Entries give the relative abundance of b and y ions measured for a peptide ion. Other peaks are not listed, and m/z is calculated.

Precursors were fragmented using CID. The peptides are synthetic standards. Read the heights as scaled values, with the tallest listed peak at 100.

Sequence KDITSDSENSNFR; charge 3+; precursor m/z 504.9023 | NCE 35
637.305 100 y5
438.701 71 b8²⁺
523.262 70 y4
660.320 60 b6
319.156 54 y5²⁺
495.722 53 b9²⁺
436.230 52 y3
876.395 51 b8
539.238 34 b10²⁺
374.180 34 b7²⁺
747.352 33 b7
357.213 31 b3
458.261 28 b4
322.187 23 y2
578.747 18 y10²⁺
427.194 15 y7²⁺
528.223 14 y9²⁺
484.707 13 y8²⁺
596.260 13 b11²⁺
383.678 12 y6²⁺
545.293 12 b5
766.348 8 y6
175.119 7 y1
990.437 6 b9
262.135 6 y4²⁺
692.802 5 y12²⁺
244.129 5 b2
330.664 5 b6²⁺
669.794 5 b12²⁺
635.289 5 y11²⁺
853.380 3 y7
218.619 1 y3²⁺
273.150 1 b5²⁺
1077.469 1 b10
968.407 1 y8
1156.487 1 y10
179.110 1 b3²⁺
1055.439 1 y9

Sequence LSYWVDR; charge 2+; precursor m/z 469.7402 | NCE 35
738.357 100 y5
369.682 63 y5²⁺
575.294 52 y4
389.214 28 y3
201.123 25 b2
825.389 19 y6
550.266 11 b4
290.146 11 y2
175.119 7 y1
364.187 6 b3
288.150 5 y4²⁺
413.198 4 y6²⁺
764.361 4 b6
649.334 4 b5

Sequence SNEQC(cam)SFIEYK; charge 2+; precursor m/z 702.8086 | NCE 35
946.434 100 y7
439.219 62 y3
786.403 61 y6
1074.492 61 y8
310.176 42 y2
552.303 42 y4
966.399 31 b8
1203.535 31 y9
1095.441 30 b9
602.271 29 y9²⁺
1258.505 18 b10
619.214 17 b5
331.125 15 b3
459.183 15 b4
853.315 11 b7
537.750 10 y8²⁺
659.293 7 y10²⁺
202.082 4 b2
473.721 3 y7²⁺
706.246 1 b6
393.705 1 y6²⁺
699.371 1 y5
350.189 1 y5²⁺